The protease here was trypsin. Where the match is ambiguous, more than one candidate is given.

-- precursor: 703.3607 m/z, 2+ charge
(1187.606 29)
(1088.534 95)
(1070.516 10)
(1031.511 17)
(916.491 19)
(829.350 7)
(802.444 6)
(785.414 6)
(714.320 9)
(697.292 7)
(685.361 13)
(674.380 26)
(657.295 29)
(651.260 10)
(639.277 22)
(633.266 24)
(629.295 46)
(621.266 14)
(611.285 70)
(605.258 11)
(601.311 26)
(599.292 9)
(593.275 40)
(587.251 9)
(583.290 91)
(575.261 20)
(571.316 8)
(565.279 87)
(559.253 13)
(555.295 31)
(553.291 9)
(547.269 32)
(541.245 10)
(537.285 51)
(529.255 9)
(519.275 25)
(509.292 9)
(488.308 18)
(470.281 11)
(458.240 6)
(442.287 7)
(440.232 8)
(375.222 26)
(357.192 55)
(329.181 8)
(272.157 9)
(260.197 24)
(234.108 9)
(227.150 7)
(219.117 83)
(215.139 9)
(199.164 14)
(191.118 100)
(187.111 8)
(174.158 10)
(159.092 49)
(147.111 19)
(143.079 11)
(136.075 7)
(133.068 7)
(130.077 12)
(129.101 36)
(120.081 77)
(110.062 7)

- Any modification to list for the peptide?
  No reportable modification.

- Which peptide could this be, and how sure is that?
  1. AFVGDNQWIDLK | high, 99%

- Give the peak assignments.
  [(191.118, "a2+"), (1088.534, "y9+"), (219.117, "b2+"), (120.081, "imm F"), (357.192, "b4-H2O+"), (159.092, "imm W"), (129.101, "y1-H2O+"), (1187.606, "y10+"), (375.222, "y3+"), (674.380, "y5+"), (260.197, "y2+"), (147.111, "y1+"), (916.491, "y7+"), (488.308, "y4+"), (1031.511, "b9+"), (1070.516, "y9-H2O+"), (587.251, "b6-NH3+"), (714.320, "b7-H2O+"), (785.414, "y6-NH3+"), (802.444, "y6+")]

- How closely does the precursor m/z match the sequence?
  Calc. m/z 703.3592, error +2.2 ppm.

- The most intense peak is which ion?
  The peak at m/z 191.118 comes from a2+, that is, the first 2 residues (AF), charge 1+, minus CO.

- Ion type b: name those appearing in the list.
  b2 and b9.